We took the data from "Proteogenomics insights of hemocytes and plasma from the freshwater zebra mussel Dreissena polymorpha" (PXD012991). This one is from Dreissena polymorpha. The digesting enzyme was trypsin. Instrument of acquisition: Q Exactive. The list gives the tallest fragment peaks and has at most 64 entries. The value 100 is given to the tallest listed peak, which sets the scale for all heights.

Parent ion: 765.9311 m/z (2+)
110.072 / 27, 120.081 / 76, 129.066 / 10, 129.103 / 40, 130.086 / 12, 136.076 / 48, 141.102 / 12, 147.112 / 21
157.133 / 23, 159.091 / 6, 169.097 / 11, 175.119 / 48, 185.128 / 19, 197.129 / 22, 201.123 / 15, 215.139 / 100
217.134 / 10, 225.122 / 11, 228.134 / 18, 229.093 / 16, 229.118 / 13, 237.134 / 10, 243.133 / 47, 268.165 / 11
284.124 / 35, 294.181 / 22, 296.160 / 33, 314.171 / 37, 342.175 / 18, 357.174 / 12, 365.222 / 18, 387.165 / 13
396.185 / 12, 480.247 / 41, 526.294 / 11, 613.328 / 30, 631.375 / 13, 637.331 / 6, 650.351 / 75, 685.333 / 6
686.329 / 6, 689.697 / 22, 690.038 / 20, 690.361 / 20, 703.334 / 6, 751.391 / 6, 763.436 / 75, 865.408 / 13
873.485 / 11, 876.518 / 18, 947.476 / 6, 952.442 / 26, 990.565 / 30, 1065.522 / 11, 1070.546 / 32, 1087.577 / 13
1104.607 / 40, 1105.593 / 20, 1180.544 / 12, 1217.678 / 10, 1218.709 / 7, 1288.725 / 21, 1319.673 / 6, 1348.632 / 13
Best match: EIALNNILGIDAFK
Certainty: 0.99
Mods: none
Monoisotopic mass: 1529.8453 Da
Precursor error: +1.5 ppm
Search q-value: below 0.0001
Stretches of unproven order: E1-I2, G9-I10
Peak labels: a2 at 215.139; F immonium at 120.081; y7 at 763.436; y6 at 650.351; b2 at 243.133; y4 at 480.247; y10 at 1104.607; y1-H2O at 129.103; b3 at 314.171; b3-H2O at 296.160; y9 at 990.565; int(IA-CO) at 157.133; y2 at 294.181; y12 at 1288.725; y1 at 147.112; int(IA) at 185.128; int(LN) at 228.134; int(LNN) at 342.175; y3 at 365.222; y8 at 876.518; int(NN) at 229.093; int(ID-CO) at 201.123; int(ID) at 229.118; y10-NH3 at 1087.577; y1-NH3 at 130.086; b2-H2O at 225.122; y11 at 1217.678; b6-H2O at 637.331; b7-NH3 at 751.391